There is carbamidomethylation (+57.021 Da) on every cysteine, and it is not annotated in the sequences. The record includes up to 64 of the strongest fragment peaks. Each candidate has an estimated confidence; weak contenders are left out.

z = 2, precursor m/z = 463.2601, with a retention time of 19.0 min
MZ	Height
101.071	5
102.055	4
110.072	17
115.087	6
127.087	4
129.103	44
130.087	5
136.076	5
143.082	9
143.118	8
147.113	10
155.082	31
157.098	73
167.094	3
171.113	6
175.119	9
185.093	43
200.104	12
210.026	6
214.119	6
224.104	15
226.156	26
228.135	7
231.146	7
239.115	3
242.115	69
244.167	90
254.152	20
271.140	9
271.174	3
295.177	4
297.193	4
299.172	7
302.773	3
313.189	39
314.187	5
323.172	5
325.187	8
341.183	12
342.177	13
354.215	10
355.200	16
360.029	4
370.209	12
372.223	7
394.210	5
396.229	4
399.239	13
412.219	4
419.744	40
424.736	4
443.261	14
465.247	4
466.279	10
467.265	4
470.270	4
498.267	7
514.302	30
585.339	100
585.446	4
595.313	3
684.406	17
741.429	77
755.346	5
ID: SPGVAAAQPK
Estimated confidence: almost certain, 99%
Precursor error: +3.0 ppm
Explained intensity: 87%
Bonds covered: 9 of 9
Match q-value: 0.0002
Order not shown by the fragments: none
Fragment ions:
  101.071 Q immonium
  115.087 internal AA-CO
  127.087 internal PG-CO
  129.103 y1-H2O
  130.087 y1-NH3
  143.082 internal AA
  143.118 internal VA-CO
  147.113 y1
  155.082 internal PG
  157.098 a2
  171.113 internal VA
  185.093 b2
  200.104 internal AQ
  214.119 a3
  224.104 b3-H2O
  226.156 y2-H2O
  228.135 internal GVA
  242.115 b3
  244.167 y2
  254.152 internal PGV
  271.140 internal AAQ
  299.172 internal GVAA
  313.189 a4
  323.172 b4-H2O
  325.187 internal PGVA
  341.183 b4
  342.177 internal AAAQ
  354.215 y3-H2O
  355.200 y3-NH3
  372.223 y3
  394.210 b5-H2O
  396.229 internal PGVAA
  412.219 b5
  419.744 y9++
  443.261 y4
  465.247 b6-H2O
  467.265 internal PGVAAA
  514.302 y5
  585.339 y6
  684.406 y7
  741.429 y8

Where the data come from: Species in the dataset: Mus musculus and Rattus norvegicus. Enzyme used for proteolysis: trypsin. The experiment used HCD for fragmentation.